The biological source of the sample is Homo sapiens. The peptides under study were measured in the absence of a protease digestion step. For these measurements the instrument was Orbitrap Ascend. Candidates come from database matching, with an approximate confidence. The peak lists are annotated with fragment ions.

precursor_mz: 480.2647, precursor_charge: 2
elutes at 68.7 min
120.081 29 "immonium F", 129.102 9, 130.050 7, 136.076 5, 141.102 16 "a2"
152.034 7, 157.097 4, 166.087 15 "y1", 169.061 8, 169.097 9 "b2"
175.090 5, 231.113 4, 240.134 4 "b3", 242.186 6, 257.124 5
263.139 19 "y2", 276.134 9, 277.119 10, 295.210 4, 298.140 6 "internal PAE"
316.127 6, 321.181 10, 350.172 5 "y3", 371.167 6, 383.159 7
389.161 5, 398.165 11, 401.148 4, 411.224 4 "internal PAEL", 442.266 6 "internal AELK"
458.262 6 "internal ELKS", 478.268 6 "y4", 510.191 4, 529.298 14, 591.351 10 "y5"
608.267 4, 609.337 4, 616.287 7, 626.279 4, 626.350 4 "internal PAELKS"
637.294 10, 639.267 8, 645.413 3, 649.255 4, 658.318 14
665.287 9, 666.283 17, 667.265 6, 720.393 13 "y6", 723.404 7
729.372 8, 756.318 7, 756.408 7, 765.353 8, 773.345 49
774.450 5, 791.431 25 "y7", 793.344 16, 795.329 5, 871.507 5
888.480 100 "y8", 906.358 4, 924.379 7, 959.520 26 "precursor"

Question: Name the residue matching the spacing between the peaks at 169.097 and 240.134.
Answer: Peak-to-peak difference 71.037; matches alanine (A), residue mass 71.037.

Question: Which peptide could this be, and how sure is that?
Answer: APAELKSPF (0.99)

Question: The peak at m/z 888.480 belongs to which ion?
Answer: Ion: y8. m/z: 888.480. Corresponds to the last 8 residues (PAELKSPF), charge 1+.